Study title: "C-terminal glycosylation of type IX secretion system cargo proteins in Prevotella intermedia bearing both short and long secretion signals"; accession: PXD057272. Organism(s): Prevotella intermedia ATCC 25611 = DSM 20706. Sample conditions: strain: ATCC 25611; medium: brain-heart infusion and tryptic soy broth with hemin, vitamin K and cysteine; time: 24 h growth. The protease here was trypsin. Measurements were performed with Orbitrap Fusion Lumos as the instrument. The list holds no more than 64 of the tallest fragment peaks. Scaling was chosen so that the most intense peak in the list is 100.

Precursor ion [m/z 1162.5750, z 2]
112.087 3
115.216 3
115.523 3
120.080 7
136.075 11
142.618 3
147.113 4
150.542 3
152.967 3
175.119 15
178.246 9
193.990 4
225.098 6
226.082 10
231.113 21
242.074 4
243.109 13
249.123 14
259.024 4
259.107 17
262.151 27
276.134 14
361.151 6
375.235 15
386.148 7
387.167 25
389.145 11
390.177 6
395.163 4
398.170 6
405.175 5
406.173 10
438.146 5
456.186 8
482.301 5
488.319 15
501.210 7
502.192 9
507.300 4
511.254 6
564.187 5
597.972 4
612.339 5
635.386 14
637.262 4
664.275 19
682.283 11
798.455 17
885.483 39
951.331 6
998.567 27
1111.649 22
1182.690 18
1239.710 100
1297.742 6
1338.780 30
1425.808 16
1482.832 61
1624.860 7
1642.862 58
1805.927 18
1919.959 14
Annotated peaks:
  112.087 immonium R-NH3
  120.080 immonium F
  136.075 immonium Y
  175.119 y1
  243.109 QN internal
  249.123 a2
  259.107 b2-H2O
  262.151 y2
  276.134 FQ internal
  375.235 y3
  387.167 b3-H2O
  390.177 FQN internal
  398.170 SYF internal
  405.175 b3
  406.173 QNY internal
  438.146 NYC[Carbamidomethyl] internal
  488.319 y4
  501.210 b4-H2O
  502.192 b4-NH3
  511.254 LSYF internal
  635.386 y5
  664.275 b5-H2O
  682.283 b5
  798.455 y6
  885.483 y7
  998.567 y8
  1111.649 y9
  1182.690 y10
  1239.710 y11
  1338.780 y12
  1425.808 y13
  1482.832 y14
  1624.860 y15-H2O
  1642.862 y15
  1805.927 y16
  1919.959 y17
Sequences that fit:
1) EFQNYC[Carbamidomethyl]GSVGALLSYFLISR (confidence 99%)
Molecular formula: C106H158N26O31S; Matched intensity: 82%; Backbone bonds with an ion: 17 of 19; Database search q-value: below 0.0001